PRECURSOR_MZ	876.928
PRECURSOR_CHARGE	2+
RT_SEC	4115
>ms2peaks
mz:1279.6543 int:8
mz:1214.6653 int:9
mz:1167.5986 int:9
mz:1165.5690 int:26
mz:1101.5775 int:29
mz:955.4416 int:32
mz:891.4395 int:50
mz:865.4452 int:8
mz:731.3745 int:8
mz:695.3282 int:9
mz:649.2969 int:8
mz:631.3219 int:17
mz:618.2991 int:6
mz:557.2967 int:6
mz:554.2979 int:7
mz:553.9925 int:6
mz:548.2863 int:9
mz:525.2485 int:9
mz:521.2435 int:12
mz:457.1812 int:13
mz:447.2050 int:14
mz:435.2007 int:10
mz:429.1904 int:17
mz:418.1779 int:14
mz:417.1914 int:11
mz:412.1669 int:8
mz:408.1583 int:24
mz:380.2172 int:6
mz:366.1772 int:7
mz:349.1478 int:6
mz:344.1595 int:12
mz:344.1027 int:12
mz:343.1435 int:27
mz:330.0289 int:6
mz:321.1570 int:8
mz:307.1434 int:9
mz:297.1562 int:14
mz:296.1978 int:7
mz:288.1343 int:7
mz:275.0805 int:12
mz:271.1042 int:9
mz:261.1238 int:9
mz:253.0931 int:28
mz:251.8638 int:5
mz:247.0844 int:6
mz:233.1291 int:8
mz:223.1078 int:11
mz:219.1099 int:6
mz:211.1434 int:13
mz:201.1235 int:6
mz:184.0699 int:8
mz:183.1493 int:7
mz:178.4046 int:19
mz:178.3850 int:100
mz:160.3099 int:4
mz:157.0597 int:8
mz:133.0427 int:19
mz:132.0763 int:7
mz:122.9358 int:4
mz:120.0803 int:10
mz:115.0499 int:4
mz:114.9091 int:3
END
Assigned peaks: 307.1434 [y2], 435.2007 [y3], 548.2863 [y4], 695.3282 [y5], 955.4416 [y7], 1165.5690 [y9], 115.0499 [b2], 275.0805 [b3], 417.1914 [y3-H2O], 418.1779 [y3-NH3], 891.4395 [y7-CH4SO], 1101.5775 [y9-CH4SO], 1214.6653 [y10-CH4SO], 631.3219 [y10-NH3^2+], 731.3745 [y12-NH3^2+], 344.1027 [b4-H2O], 457.1812 [b5-H2O], 247.0844 [a3], 408.1583 [internal PYM[+15.9949]], 521.2435 [internal LPYM[+15.9949]], 618.2991 [internal PLPYM[+15.9949]], 649.2969 [internal PYM[+15.9949]IQ], 133.0427 [imm. C(cam)]
First choice: GGC[+57.0215]SILPLPYM[+15.9949]IQC[+57.0215]K
Confidence: confident
Elemental formula: C76H125N19O22S3
Monoisotopic mass: 1751.8409 Da
Bond coverage: 8 of 14
From protein: Proactivator polypeptide-like 1 (PSAPL1, Q6NUJ1)
Order not fixed by the main ion series: S4-L6, P7-L8, P9-Y10, C14-K15

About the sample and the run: Sample species: Homo sapiens. Recorded for this sample: material: facial skin (microdermabrasion sample). Digestion of the proteins employed trypsin. The instrument in this experiment was Orbitrap Fusion Lumos; ions were fragmented by HCD.